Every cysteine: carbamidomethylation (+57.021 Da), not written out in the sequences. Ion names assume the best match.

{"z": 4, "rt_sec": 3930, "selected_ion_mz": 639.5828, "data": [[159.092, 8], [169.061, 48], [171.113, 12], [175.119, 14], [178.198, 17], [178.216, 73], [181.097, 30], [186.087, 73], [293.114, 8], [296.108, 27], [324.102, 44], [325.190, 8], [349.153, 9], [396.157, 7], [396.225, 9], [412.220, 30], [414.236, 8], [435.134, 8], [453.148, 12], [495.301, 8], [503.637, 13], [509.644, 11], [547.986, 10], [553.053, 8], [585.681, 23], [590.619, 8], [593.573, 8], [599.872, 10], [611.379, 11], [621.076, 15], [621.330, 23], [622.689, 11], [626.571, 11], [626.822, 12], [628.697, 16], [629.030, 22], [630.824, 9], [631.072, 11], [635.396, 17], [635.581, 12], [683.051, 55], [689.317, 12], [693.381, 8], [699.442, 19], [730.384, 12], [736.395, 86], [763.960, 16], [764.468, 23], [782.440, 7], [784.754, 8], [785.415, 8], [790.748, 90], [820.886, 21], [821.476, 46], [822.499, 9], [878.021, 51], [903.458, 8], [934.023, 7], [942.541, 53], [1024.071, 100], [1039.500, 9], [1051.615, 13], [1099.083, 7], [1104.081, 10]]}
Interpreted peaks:
175.119  y1+
599.872  y10++
635.396  y11++
699.442  y12++
763.960  y13++
509.644  y13+++
821.476  y14++
547.986  y14+++
878.021  y15++
585.681  y15+++
942.541  y16++
628.697  y16+++
1024.071  y17++
683.051  y17+++
1104.081  y18++
736.395  y18+++
790.748  y19+++
186.087  b2+
349.153  b3+
934.023  y16-NH3++
169.061  b2-NH3+
171.113  internal-AV
293.114  internal-YE
296.108  internal-YC-CO
324.102  internal-YC
435.134  internal-CYE-H2O
453.148  internal-CYE
629.030  y16+++ isotope
764.468  y13++ isotope
Possible identities:
1. GQYCYELDEKAVRPGYPKLIR (prob. 99%)
Modified residues: only the fixed ones; Calculated monoisotopic mass: 2554.3002 Da; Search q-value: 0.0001; Neutral mass: 2554.302 Da

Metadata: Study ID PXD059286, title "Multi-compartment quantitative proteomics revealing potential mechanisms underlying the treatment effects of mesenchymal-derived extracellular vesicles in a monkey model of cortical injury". Sample species: Macaca mulatta. Experimental condition: material: depleted plasma; health: cortical injury of primary motor cortex; time: 14 days after injury (before second infusion). Digestion protease: trypsin. MS2 spectra: HCD, acquired on Orbitrap Fusion Lumos.